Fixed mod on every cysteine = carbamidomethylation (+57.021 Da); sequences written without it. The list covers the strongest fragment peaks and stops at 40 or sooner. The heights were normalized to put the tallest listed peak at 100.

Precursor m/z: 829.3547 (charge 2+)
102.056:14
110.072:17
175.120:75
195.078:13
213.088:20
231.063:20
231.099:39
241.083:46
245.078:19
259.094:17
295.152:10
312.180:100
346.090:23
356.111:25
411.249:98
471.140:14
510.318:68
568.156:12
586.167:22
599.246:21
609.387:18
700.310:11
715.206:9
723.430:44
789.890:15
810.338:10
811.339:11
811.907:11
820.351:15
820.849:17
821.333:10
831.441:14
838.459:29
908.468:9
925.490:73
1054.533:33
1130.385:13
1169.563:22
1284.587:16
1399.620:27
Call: EEDDDESDNVVVHR (99%)
Monoisotopic mass: 1656.6863 Da
Precursor error: +5.1 ppm
Share of listed intensity explained: 87%
Bond coverage: 12 of 13
Protein's organism: Candida albicans
Measured neutral mass: 1656.695 Da
Residues the ladder does not order: none
Fragment assignments: a1+ at 102.056, H immonium at 110.072, y1+ at 175.120, internal DD at 231.063, a2+ at 231.099, b2-H2O+ at 241.083, internal ED at 245.078, b2+ at 259.094, y2-NH3+ at 295.152, y2+ at 312.180, internal DDD at 346.090, b3-H2O+ at 356.111, y3+ at 411.249, b4-H2O+ at 471.140, y4+ at 510.318, b5-H2O+ at 586.167, y5+ at 609.387, y12++ at 700.310, b6-H2O+ at 715.206, y6+ at 723.430, precursor-H2O++ at 820.351, precursor-NH3++ at 820.849, y7+ at 838.459, y8-NH3+ at 908.468, y8+ at 925.490, y9+ at 1054.533, b10-H2O+ at 1130.385, y10+ at 1169.563, y11+ at 1284.587, y12+ at 1399.620

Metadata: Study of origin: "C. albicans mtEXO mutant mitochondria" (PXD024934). organism=Candida albicans. The study examines how loss of the main mitochondrial RNA-degrading complex (mtEXO) changes the mitochondrial proteome of Candida albicans. Proteins from mitochondria isolated from mutant and control strains were compared by LC-MS/MS. Sample details: material: isolated mitochondria; extract: FASP trypsin digest. Proteins were subjected to digestion with trypsin. Acquisition details: instrument LTQ Orbitrap Elite, fragmentation HCD.